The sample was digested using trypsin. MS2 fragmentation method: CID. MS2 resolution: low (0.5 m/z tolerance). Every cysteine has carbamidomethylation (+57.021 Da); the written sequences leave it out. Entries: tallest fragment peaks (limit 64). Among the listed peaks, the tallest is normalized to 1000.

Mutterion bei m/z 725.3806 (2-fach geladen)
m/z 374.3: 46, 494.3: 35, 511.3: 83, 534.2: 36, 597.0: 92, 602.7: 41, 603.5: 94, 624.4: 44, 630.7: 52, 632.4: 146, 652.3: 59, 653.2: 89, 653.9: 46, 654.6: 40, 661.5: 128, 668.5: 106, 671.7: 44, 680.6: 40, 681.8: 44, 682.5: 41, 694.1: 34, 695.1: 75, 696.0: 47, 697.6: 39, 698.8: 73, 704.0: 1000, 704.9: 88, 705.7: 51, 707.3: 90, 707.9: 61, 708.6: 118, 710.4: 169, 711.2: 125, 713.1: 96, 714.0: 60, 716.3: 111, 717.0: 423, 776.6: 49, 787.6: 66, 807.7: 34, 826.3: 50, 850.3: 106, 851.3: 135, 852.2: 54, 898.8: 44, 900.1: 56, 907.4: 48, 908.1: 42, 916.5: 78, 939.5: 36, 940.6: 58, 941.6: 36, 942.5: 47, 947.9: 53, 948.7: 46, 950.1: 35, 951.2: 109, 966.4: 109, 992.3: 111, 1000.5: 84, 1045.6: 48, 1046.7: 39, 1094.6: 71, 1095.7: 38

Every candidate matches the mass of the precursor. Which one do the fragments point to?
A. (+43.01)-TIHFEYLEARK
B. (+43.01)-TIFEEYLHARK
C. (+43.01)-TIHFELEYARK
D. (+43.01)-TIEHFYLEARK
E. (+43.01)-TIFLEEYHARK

Answer: B
How many b and y ions does each candidate match? 7 for A, 12 for B, 6 for C, 6 for D and 8 for E.

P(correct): 90%
Annotated peaks: y3 374.3 | y4-NH3 494.3 | y4 511.3 | b4 534.2 | y9 2+ 597.0 | y5 624.4 | y10 2+ 653.2 | precursor-H2O 2+ 716.3 | y6 787.6 | b6 826.3 | y7 916.5 | b7 939.5 | y8 1045.6 | y8 iso1 1046.7